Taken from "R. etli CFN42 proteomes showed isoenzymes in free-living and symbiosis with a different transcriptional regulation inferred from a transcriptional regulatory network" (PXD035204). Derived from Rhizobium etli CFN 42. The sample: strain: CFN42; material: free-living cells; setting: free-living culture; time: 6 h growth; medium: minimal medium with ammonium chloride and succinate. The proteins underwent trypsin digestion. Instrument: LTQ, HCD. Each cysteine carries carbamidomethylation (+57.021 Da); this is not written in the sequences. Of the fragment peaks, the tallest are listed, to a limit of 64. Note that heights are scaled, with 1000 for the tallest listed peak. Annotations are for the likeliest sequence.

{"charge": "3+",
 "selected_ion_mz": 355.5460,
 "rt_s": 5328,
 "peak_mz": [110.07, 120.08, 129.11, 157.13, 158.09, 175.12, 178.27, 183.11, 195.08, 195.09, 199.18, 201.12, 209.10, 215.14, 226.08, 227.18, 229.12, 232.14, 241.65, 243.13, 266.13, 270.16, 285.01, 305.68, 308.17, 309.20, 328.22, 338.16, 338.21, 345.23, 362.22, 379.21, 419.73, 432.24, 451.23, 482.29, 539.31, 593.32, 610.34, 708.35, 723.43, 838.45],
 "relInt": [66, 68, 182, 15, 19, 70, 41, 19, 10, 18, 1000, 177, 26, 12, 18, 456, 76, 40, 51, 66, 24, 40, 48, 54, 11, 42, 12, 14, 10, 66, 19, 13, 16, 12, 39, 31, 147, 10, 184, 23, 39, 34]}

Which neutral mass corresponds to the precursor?
First m/z − 1.00728, then × 3: 1063.616 Da.

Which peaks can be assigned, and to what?
175.12: y1
232.14: y2
345.23: y3
482.29: y4
241.65: y4++
539.31: y5
270.16: y5++
610.34: y6
305.68: y6++
723.43: y7
362.22: y7++
838.45: y8
419.73: y8++
227.18: b2
158.09: y1-NH3
593.32: y6-NH3
199.18: a2
195.09: internal-GH
201.12: internal-LD-CO
229.12: internal-LD
266.13: internal-AGH
308.17: internal-GHL
379.21: internal-LAGH
110.07: immonium H

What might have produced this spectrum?
ILDLAGHLGR (almost certain, 99%)

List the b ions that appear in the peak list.
b2.

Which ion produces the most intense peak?
m/z 199.18 is a2: the first 2 residues (IL), charge 1+, minus CO.